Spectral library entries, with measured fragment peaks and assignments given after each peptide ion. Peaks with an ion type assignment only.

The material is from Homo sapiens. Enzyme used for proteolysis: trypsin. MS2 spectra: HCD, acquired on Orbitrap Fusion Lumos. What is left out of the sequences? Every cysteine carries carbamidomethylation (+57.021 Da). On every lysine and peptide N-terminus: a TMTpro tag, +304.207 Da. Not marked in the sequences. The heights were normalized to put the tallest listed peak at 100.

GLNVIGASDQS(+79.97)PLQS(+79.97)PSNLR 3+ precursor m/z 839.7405
175.118;12 = y_1
288.202;10 = y_2
402.245;7 = y_3
475.319;10 = b_2
497.276;10 = y_9-H3PO4++
546.265;13 = y_9++
586.329;68 = y_5
589.362;66 = b_3
655.351;28 = y_6-H3PO4
660.435;16 = a_4
688.430;100 = b_4
753.327;14 = y_6
783.409;26 = y_7-H3PO4
801.514;51 = b_5
858.535;24 = b_6
929.572;28 = b_7
993.545;32 = y_9-H3PO4
1016.604;10 = b_8
1091.521;19 = y_9
1131.629;18 = b_9
1160.543;8 = y_10-H3PO4
1259.689;11 = b_10
1328.710;24 = b_11-H3PO4
Reliability: 0.99

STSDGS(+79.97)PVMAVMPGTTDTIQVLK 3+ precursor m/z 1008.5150
451.319;78 = y_1
472.203;22 = PGTTD internal
564.403;100 = y_2
663.472;42 = y_3
695.352;27 = b_4
738.932;31 = y_11++
774.503;17 = y_4-NH3
791.530;52 = y_4
821.395;100 = b_6-H3PO4
904.615;17 = y_5
1005.661;20 = y_6
1017.516;20 = b_8-H3PO4
1115.492;33 = b_8
1120.688;13 = y_7
1148.556;19 = b_9-H3PO4
1219.594;21 = b_10-H3PO4
1246.532;16 = b_9
1317.570;18 = b_10
1318.663;32 = b_11-H3PO4
1416.638;25 = b_11
1449.702;24 = b_12-H3PO4
1476.856;74 = y_11
1547.678;23 = b_12
1607.896;15 = y_12
Reliability: 0.98

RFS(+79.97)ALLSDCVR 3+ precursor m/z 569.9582
120.080;9 = immonium F
175.118;5 = y_1
231.160;4 = b_1++
339.206;10 = b_3-H3PO4++
374.725;5 = b_4-H3PO4++
434.217;9 = y_3
537.297;100 = parent-H3PO4+++
588.837;6 = b_8-H3PO4++
636.275;7 = y_5
668.852;3 = b_9-H3PO4++
749.358;7 = y_6
862.443;5 = y_7
933.479;6 = y_8
1002.501;2 = y_9-H3PO4
1149.562;2 = y_10-H3PO4
Reliability: 0.99

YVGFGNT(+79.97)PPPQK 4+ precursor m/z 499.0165
120.081;58 = immonium F
195.112;4 = PP internal
305.214;14 = whole tag
330.206;4 = y_3-NH3++
338.719;17 = y_3++
387.246;36 = y_4++
435.772;36 = y_5++
440.283;22 = a_1
451.320;53 = y_1
468.278;100 = b_1
477.291;12 = y_6-H3PO4++
539.351;4 = a_2
562.352;20 = y_2-NH3
567.346;26 = b_2
579.378;18 = y_2
624.367;80 = b_3
676.431;45 = y_3
743.441;5 = a_4
771.435;9 = b_4
773.483;36 = y_4
828.457;6 = b_5
870.536;8 = y_5
1025.535;8 = b_7-H3PO4
Reliability: 0.99